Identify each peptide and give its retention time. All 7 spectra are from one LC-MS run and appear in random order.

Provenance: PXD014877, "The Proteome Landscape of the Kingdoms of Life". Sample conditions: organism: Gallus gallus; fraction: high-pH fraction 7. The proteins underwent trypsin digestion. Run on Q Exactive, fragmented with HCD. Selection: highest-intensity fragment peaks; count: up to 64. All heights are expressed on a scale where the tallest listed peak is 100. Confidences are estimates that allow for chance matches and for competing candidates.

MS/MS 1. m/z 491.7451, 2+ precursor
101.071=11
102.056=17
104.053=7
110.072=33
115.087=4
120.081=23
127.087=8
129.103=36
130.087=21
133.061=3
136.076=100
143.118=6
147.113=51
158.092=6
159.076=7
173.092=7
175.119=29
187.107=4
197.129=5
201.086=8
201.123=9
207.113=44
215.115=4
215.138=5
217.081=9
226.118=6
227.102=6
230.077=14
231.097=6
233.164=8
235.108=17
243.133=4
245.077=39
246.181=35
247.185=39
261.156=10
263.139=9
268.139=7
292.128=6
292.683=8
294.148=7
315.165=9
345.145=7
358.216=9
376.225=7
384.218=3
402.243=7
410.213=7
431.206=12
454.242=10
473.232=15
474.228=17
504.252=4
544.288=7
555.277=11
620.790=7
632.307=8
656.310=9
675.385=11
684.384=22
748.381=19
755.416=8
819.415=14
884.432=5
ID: YAGFIHM(ox)K, 0.99
Fragment ions:
147.113	y1
294.148	y2
431.206	y3
544.288	y4
748.381	y6
819.415	y7
410.213	y7++
235.108	b2
292.128	b3
129.103	y1-H2O
130.087	y1-NH3
684.384	y6-CH4SO
755.416	y7-CH4SO
207.113	a2
104.053	immonium M
110.072	immonium H
120.081	immonium F
136.076	immonium Y
Eluted at 50.4 min

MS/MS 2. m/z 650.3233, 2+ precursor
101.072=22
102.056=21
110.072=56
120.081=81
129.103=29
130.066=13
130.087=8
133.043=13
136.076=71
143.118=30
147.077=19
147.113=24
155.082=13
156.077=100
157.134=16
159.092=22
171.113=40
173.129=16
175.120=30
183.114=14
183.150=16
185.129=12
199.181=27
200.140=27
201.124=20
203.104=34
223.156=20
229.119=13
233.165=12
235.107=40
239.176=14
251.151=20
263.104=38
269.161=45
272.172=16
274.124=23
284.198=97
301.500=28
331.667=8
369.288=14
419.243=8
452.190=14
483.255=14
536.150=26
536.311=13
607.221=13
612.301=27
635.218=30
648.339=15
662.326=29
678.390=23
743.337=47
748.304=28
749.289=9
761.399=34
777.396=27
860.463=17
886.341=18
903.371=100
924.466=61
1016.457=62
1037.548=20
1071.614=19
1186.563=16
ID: LGIIC(cam)MEDVIH, 0.99
Fragment ions:
156.077	y1
269.161	y2
483.255	y4
612.301	y5
743.337	y6
903.371	y7
452.190	y7++
1016.457	y8
1186.563	y10
171.113	b2
284.198	b3
251.151	y2-H2O
143.118	a2
536.150	C(cam)MED internal
102.056	immonium E
110.072	immonium H
133.043	immonium C(cam)
Eluted at 160.4 min

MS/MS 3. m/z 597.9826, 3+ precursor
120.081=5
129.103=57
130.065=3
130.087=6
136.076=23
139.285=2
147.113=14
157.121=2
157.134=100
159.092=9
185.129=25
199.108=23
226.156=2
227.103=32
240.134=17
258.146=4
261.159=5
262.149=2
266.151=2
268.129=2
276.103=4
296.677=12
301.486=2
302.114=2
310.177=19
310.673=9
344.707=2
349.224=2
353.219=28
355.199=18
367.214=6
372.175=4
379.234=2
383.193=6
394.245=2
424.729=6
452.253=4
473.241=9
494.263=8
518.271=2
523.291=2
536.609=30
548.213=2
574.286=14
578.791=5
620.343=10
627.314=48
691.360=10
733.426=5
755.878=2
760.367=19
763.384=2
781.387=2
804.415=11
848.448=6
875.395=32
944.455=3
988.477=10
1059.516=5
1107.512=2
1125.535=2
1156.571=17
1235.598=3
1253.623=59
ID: ALPEKPPAIDWTYYK, 0.99
Fragment ions:
147.113	y1
310.177	y2
473.241	y3
574.286	y4
760.367	y5
875.395	y6
988.477	y7
1059.516	y8
1156.571	y9
578.791	y9++
1253.623	y10
627.314	y10++
691.360	y11++
755.878	y12++
804.415	y13++
536.609	y13+++
185.129	b2
733.426	b7
367.214	b7++
129.103	y1-H2O
130.087	y1-NH3
372.175	y5-NH3++
261.159	b5-H2O++
157.134	a2
199.108	PE-CO internal
226.156	KP internal
227.103	PE internal
240.134	EK-H2O internal
258.146	EK internal
266.151	PPA internal
302.114	DW internal
355.199	PEK internal
379.234	PPAI internal
394.245	KPPA internal
452.253	PEKP internal
494.263	PPAID internal
620.343	PEKPPA internal
136.076	immonium Y
159.092	immonium W
Eluted at 130.4 min

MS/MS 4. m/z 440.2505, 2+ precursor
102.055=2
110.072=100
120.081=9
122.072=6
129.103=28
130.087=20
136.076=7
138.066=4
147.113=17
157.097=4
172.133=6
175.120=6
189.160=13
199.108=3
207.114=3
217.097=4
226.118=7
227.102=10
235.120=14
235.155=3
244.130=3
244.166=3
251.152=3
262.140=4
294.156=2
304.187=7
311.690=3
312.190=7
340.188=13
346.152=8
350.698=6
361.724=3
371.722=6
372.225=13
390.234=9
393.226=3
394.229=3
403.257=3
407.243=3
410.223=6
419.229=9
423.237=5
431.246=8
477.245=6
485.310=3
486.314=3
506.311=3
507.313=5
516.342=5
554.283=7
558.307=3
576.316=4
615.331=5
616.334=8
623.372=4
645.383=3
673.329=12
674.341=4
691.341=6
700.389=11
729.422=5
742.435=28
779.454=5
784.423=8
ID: HPEIVIAT, 0.98
Fragment ions:
304.187	y3
403.257	y4
516.342	y5
645.383	y6
742.435	y7
235.120	b2
477.245	b4
576.316	b5
102.055	y1-H2O
346.152	b3-H2O
558.307	b5-H2O
371.722	b7-H2O++
431.246	p-H2O++
340.188	PEI internal
110.072	immonium H
Eluted at 64.1 min

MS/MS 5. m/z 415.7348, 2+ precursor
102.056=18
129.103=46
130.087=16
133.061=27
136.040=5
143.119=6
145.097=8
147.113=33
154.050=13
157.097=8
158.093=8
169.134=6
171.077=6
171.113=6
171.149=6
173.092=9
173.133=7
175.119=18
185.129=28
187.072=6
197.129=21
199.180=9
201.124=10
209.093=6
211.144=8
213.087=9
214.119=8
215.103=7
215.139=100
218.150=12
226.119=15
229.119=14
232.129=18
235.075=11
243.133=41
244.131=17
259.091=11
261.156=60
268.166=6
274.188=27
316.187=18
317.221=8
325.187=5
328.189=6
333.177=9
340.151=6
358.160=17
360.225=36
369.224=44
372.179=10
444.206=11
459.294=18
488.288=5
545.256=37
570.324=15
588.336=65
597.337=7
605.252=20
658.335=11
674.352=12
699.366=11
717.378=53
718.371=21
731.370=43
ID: LEEVVNK, 0.90
Fragment ions:
147.113	y1
261.156	y2
360.225	y3
459.294	y4
588.336	y5
717.378	y6
243.133	b2
372.179	b3
129.103	y1-H2O
130.087	y1-NH3
244.131	y2-NH3
699.366	y6-H2O
215.139	a2
201.124	EV-CO internal
214.119	VN internal
229.119	EV internal
259.091	EE internal
328.189	EVV internal
340.151	EEV-H2O internal
358.160	EEV internal
102.056	immonium E
Eluted at 38.8 min

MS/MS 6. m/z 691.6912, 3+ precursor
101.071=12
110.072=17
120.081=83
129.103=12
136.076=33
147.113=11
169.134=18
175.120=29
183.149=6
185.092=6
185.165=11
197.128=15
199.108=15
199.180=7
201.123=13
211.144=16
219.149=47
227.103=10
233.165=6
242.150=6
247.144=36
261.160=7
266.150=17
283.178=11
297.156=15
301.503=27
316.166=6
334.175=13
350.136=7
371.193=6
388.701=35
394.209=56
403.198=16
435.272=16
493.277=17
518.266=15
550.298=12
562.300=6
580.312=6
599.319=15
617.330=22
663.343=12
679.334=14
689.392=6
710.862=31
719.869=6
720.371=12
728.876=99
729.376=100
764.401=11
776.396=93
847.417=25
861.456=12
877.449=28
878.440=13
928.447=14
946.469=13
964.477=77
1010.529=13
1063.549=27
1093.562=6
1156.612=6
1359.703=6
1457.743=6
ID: VFSSPVPPAQVSTPEDFIR, 0.99
Fragment ions:
175.120	y1
435.272	y3
550.298	y4
679.334	y5
776.396	y6
388.701	y6++
877.449	y7
964.477	y8
1063.549	y9
1359.703	y12
728.876	y13++
247.144	b2
334.175	b3
518.266	b5
617.330	b6
1010.529	b10
946.469	y8-H2O
719.869	y13-H2O++
720.371	y13-NH3++
861.456	y16-H2O++
316.166	b3-H2O
403.198	b4-H2O
599.319	b6-H2O
219.149	a2
169.134	PV-CO internal
185.092	SP internal
197.128	PV internal
199.108	TP internal
227.103	PE internal
233.165	FI-CO internal
261.160	FI internal
266.150	PPA internal
297.156	PAQ internal
371.193	SSPV internal
394.209	PPAQ internal
493.277	PPAQV internal
580.312	PPAQVS internal
101.071	immonium Q
120.081	immonium F
729.376	y13++ iso1
Eluted at 155.9 min

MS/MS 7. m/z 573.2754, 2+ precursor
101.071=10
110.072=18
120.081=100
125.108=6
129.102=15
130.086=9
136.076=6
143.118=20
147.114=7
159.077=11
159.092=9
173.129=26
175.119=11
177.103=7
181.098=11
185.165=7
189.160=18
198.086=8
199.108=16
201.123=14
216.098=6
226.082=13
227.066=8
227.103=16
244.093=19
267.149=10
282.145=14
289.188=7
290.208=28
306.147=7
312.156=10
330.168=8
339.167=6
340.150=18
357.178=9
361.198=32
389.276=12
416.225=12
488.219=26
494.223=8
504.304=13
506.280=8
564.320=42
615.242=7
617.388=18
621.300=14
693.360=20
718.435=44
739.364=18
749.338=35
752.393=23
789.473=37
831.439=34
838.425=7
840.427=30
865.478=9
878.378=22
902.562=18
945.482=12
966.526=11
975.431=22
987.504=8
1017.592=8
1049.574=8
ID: GLPESWDWR, 0.90
Fragment ions:
175.119	y1
361.198	y2
749.338	y5
878.378	y6
975.431	y7
488.219	y7++
143.118	a2
159.092	immonium W
Eluted at 122.9 min